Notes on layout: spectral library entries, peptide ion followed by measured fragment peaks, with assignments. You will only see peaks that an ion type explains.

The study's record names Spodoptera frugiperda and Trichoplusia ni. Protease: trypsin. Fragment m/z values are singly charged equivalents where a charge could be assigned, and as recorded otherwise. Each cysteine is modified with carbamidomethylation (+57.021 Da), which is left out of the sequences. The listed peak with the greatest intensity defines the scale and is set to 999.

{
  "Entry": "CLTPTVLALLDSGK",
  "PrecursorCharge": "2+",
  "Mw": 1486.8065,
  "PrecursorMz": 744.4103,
  "mz_values": [129.102, 130.086, 133.043, 147.113, 171.113, 181.097, 183.113, 185.128, 199.108, 201.123, 204.134, 215.139, 246.127, 274.122, 280.166, 282.145, 291.166, 298.176, 298.212, 300.156, 357.159, 375.170, 406.192, 411.257, 482.299, 519.278, 595.382, 632.361, 703.398, 816.482, 915.551, 1016.598, 1113.650, 1214.700],
  "intensity_values": [71, 38, 139, 73, 73, 89, 89, 33, 104, 31, 50, 111, 999, 539, 98, 38, 183, 102, 40, 36, 67, 622, 140, 73, 129, 163, 113, 178, 217, 246, 117, 92, 486, 128],
  "ion": ["y1-H2O", "y1-NH3", "a1", "y1", "internal-TP-CO", "internal-TP-H2O", "internal-TV-H2O", "internal-LA", "internal-TP", "internal-TV", "y2", "internal-LT", "a2", "b2", "internal-PTV-H2O", "internal-TPT-H2O", "y3", "internal-PTV", "internal-LAL", "internal-TPT", "b3-H2O", "b3", "y4", "internal-PTVL", "internal-PTVLA", "y5", "internal-PTVLAL", "y6", "y7", "y8", "y9", "y10", "y11", "y12"]
}
Posterior probability: 0.99